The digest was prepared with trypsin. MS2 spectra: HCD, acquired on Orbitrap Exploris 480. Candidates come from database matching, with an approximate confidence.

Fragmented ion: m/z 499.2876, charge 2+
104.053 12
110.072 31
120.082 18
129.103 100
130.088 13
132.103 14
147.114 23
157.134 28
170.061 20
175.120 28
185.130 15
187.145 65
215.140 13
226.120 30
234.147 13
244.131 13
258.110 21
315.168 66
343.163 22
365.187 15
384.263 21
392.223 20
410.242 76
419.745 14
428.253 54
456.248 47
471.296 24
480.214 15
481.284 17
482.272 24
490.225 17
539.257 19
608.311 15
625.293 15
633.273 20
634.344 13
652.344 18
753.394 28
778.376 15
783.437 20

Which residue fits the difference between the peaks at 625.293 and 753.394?
The residue mass of lysine (K) is 128.095, which matches the gap of 128.101.

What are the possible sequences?
- TISHGEKII 95%

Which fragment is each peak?
a2 187.145
H immonium 110.072
b7 753.394
y7 783.437
y7²⁺ 392.223
b6 625.293
y1 132.103
b2 215.140

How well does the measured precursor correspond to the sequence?
Referenced to the computed m/z of 499.2875, the error is +0.3 ppm.